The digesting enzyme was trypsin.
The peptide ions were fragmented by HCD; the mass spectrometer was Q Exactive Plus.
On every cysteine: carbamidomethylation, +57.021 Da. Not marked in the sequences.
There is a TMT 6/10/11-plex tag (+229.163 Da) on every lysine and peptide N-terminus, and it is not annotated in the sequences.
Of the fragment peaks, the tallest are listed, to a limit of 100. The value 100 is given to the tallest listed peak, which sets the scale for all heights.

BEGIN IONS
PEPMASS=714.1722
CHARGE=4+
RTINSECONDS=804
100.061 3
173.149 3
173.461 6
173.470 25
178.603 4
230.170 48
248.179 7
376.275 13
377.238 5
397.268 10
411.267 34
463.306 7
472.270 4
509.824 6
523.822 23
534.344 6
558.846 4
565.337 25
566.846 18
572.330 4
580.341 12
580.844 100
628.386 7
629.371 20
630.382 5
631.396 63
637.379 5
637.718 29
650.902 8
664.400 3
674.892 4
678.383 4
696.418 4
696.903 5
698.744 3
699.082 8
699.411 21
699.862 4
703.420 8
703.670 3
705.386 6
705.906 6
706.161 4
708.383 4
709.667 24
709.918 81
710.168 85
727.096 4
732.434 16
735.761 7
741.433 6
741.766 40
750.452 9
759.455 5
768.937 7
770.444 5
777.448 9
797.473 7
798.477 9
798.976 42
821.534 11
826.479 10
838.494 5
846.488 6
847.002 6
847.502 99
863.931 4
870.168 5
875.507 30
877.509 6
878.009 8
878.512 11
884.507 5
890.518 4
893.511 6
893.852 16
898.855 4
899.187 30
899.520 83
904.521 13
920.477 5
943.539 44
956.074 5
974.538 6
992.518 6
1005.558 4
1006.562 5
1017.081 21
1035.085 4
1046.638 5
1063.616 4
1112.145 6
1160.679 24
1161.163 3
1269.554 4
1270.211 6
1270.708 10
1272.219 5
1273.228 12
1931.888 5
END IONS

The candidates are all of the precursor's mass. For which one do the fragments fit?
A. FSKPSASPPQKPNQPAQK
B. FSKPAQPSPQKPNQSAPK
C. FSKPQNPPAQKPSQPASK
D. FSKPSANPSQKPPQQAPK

C, that is, FSKPQNPPAQKPSQPASK. Matched b and y ions by option: 8 for A, 14 for B, 32 for C and 8 for D.

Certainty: very strong
Peak annotations: 376.275 y1, 463.306 y2, 534.344 y3, 631.396 y4, 759.455 y5, 846.488 y6, 943.539 y7, 472.270 y7++, 650.902 y8++, 750.452 y10++, 798.976 y11++, 847.502 y12++, 565.337 y12+++, 904.521 y13++, 1017.081 y15++, 678.383 y15+++, 797.473 y16+++, 826.479 y17+++, 377.238 b1, 821.534 b3, 411.267 b3++, 1046.638 b5, 523.822 b5++, 1160.679 b6, 580.844 b6++, 629.371 b7++, 777.448 b10++, 956.074 b11++, 637.718 b11+++, 699.082 b13+++, 1112.145 b14++, 741.766 b14+++, 838.494 y12-H2O++, 572.330 b6-NH3++, 768.937 b10-NH3++, 709.667 precursor-H2O++++, 709.918 precursor-NH3++++, 230.170 intact tag, 710.168 precursor-NH3++++ isotope